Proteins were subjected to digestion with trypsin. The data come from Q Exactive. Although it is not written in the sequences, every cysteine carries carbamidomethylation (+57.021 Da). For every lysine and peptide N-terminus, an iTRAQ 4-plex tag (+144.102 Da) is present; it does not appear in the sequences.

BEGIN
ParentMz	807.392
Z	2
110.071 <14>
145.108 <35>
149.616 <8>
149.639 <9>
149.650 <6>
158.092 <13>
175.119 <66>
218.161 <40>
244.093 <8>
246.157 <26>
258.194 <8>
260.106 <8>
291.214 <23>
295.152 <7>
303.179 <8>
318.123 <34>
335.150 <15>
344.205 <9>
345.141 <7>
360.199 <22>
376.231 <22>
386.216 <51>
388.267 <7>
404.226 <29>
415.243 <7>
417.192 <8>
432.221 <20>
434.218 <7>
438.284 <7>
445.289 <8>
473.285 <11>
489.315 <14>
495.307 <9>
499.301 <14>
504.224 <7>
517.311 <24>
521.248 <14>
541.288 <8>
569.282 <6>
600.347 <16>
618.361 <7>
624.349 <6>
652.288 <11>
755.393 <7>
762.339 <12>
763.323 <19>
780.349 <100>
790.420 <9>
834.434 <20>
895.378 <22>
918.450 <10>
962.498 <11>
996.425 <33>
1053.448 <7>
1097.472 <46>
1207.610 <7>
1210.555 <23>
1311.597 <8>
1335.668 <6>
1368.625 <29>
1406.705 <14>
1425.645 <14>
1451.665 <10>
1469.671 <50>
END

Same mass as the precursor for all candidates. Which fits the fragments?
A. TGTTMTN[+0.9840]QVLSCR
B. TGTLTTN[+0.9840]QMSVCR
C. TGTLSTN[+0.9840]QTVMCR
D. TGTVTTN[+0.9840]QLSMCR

B.

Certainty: high
Interpreted peaks: y(1)+ +R at 175.12, y(2)+ +C at 335.15, y(3)+ +V at 434.22, y(4)+ +S at 521.25, y(5)+ +M at 652.29, y(6)+ +Q at 780.35, y(7)+ +N[+0.9840] at 895.38, y(8)+ +T at 996.43, y(9)+ +T at 1097.47, y(10)+ +L at 1210.56, y(11)+ +T at 1311.60, y(12)+ +G at 1368.63, b(1)+ +T at 246.16, b(2)+ +G at 303.18, b(3)+ +T at 404.23, b(4)+ +L at 517.31, b(5)+ +T at 618.36, b(7)+ +TN[+0.9840] at 834.43, b(8)+ +Q at 962.50, y(1)-NH3+ at 158.09, y(2)-NH3+ at 318.12, y(3)-NH3+ at 417.19, y(4)-NH3+ at 504.22, y(6)-H2O+ at 762.34, y(6)-NH3+ at 763.32, b(3)-H2O+ at 386.22, b(4)-H2O+ at 499.30, b(5)-H2O+ at 600.35, a(1)+ at 218.16, a(3)+ at 376.23, a(4)+ at 489.32, internal N[+0.9840]Q at 244.09, internal QM at 260.11, internal TN[+0.9840]Q at 345.14, cleaved tag at 145.11